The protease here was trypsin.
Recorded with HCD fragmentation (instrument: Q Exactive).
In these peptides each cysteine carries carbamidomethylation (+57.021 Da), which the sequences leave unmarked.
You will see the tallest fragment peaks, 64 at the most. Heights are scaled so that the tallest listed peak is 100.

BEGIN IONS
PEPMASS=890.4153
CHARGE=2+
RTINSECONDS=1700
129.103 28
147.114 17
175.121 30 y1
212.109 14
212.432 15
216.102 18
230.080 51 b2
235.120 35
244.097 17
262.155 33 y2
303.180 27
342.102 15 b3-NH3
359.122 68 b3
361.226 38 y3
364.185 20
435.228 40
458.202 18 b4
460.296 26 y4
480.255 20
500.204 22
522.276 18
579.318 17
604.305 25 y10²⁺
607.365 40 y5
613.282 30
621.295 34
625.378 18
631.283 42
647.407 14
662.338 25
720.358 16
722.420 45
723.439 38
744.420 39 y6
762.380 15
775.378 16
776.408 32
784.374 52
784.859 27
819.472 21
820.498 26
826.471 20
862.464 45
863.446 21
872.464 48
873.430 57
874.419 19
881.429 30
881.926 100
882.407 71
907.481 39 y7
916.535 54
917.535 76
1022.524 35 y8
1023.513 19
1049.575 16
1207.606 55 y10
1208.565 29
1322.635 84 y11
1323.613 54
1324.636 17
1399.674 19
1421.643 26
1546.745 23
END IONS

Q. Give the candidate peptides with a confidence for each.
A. {"DNEVDGQDYHFVVSR": 0.99}

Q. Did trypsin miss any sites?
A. Missed cleavages: none.

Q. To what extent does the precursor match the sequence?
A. Theoretical m/z = 890.4003, thus error = +16.9 ppm.